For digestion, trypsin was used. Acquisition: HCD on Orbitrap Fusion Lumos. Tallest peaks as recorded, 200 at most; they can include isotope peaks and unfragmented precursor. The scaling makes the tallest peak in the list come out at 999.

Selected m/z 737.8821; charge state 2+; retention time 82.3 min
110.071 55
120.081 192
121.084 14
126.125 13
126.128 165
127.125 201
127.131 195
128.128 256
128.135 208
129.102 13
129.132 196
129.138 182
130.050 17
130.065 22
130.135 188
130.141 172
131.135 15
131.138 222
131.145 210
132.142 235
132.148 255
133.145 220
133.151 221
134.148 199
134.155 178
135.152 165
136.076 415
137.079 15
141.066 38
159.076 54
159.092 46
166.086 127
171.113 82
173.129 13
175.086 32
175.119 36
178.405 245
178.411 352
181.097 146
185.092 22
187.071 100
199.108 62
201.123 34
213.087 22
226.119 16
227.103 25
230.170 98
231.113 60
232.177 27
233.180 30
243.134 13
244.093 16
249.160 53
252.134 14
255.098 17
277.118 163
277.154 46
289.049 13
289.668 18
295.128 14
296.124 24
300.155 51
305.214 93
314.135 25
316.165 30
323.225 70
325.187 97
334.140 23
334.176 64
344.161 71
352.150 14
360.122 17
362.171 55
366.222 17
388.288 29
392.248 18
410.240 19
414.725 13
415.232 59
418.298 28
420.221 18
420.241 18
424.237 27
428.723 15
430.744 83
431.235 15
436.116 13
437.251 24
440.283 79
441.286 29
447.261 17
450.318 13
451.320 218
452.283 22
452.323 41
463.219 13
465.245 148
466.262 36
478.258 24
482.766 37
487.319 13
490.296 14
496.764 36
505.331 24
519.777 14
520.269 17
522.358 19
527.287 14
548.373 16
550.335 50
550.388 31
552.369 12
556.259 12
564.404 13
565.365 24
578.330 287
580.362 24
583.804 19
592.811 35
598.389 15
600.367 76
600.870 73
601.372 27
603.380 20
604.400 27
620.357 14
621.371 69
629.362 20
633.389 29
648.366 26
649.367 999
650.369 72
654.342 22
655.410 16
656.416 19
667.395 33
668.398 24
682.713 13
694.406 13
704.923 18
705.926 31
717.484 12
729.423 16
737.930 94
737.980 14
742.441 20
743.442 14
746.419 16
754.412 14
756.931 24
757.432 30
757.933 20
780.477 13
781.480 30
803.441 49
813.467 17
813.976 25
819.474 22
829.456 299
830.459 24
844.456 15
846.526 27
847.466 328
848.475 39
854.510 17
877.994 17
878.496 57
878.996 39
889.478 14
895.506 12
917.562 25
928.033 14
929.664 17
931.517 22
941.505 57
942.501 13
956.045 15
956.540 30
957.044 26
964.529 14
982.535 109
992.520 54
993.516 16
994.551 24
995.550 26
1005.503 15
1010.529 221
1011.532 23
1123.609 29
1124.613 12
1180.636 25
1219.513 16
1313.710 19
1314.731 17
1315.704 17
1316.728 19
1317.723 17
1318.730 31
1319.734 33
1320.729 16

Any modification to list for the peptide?
Yes, this peptide carries a TMTpro tag on the N-terminus and carbamidomethylation on C1.

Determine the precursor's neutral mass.
With 1.00728 as the proton mass, (m/z − 1.00728) × 2 = 1473.750 Da.

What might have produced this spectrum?
1. (+304.21)-C(+57.02)LAPTYLGEF [99%]

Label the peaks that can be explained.
- y1, 166.086
- y2, 295.128
- y3, 352.150
- b1, 465.245
- b2, 578.330
- b3, 649.367
- b4, 746.419
- b5, 847.466
- b6, 1010.529
- b7, 1123.609
- b8, 1180.636
- y2-H2O, 277.118
- y3-H2O, 334.140
- b5-H2O, 829.456
- b6-H2O, 992.520
- a1, 437.251
- a2, 550.335
- a3, 621.371
- a5, 819.474
- a6, 982.535
- internal GE-CO, 159.076
- internal LG, 171.113
- internal PT-H2O, 181.097
- internal GE, 187.071
- internal PT, 199.108
- internal YL-CO, 249.160
- internal YL, 277.154
- internal LGE, 300.155
- internal YLG, 334.176
- internal PTY-H2O, 344.161
- internal PTY, 362.171
- internal YLGE, 463.219
- immonium F, 120.081
- immonium Y, 136.076
- intact tag, 305.214
- reporter ion, 126.125
- reporter ion, 126.128
- reporter ion, 127.125
- reporter ion, 127.131
- reporter ion, 128.128
- reporter ion, 128.135
- reporter ion, 129.132
- reporter ion, 129.138
- reporter ion, 130.135
- reporter ion, 130.141
- reporter ion, 131.135
- reporter ion, 131.138
- reporter ion, 131.145
- reporter ion, 132.142
- reporter ion, 132.148
- reporter ion, 133.145
- reporter ion, 133.151
- reporter ion, 134.148
- reporter ion, 134.155
- reporter ion, 135.152
- immonium F+i, 121.084
- immonium Y+i, 137.079
- b3+i, 650.369
- b5-H2O+i, 830.459
- b5+i, 848.475
- b6-H2O+i, 993.516
- b6+i, 1011.532
- b7+i, 1124.613